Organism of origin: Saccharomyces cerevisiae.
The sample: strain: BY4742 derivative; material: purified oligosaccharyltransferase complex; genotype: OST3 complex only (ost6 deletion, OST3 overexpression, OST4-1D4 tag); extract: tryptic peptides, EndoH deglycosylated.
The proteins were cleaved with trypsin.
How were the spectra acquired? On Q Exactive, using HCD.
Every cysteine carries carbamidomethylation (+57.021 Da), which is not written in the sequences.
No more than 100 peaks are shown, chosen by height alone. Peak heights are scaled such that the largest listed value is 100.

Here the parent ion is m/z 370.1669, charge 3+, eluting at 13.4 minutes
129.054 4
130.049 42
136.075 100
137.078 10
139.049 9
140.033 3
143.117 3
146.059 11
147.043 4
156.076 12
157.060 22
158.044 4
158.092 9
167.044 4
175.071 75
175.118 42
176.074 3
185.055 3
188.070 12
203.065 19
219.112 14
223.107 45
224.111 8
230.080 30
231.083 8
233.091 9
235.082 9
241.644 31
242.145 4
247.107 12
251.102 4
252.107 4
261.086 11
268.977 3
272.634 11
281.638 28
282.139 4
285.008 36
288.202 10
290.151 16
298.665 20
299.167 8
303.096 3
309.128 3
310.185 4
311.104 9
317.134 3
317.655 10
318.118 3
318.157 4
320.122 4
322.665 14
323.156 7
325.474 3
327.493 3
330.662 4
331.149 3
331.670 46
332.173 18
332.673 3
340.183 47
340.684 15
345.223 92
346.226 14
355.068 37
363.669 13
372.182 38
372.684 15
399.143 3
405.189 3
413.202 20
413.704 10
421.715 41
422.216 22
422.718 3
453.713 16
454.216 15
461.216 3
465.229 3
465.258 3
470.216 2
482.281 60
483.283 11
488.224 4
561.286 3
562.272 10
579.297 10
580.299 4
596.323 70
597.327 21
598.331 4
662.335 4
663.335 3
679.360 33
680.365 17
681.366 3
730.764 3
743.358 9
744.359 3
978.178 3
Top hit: DSYM[Oxidation]NHGLR
Confidence: almost certain
Modifications: oxidation on M4
Calculated mass: 1107.4767 Da
Precursor error: +1.9 ppm
Bonds covered: 7 of 8
Protein: Phosphatidylethanolamine N-methyltransferase (CHO2, P05374)
Residues: 720-728
Organism: Saccharomyces cerevisiae
Observed mass: 1107.479 Da
Order not fixed by the main ion series: D1-S2
Fragment annotation: 136.075 Y immonium, 137.078 Y immonium isotope, 158.092 y1-NH3, 175.071 a2, 175.118 y1, 176.074 a2 isotope, 185.055 b2-H2O, 203.065 b2, 223.107 internal SY-CO, 224.111 internal NH-CO, 233.091 internal SY-H2O, 241.644 y4^2, 242.145 y4^2 isotope, 251.102 internal SY, 252.107 internal NH, 288.202 y2, 290.151 y5-NH3^2, 298.665 y5^2, 299.167 y5^2 isotope, 309.128 internal NHG, 311.104 internal YM[Oxidation], 340.183 y6-CH4SO^2, 340.684 y6-CH4SO^2 isotope, 345.223 y3, 346.226 y3 isotope, 363.669 y6-NH3^2, 372.182 y6^2, 372.684 y6^2 isotope, 399.143 internal M[Oxidation]NH, 421.715 y7-CH4SO^2, 422.216 y7-CH4SO^2 isotope, 422.718 y7-CH4SO^2 2nd isotope, 453.713 y7^2, 454.216 y7^2 isotope, 465.258 y4-NH3, 482.281 y4, 483.283 y4 isotope, 488.224 y8-H2O^2, 579.297 y5-NH3, 580.299 y5-NH3 isotope, 596.323 y5, 597.327 y5 isotope, 598.331 y5 2nd isotope, 679.360 y6-CH4SO, 680.365 y6-CH4SO isotope, 681.366 y6-CH4SO 2nd isotope, 743.358 y6, 744.359 y6 isotope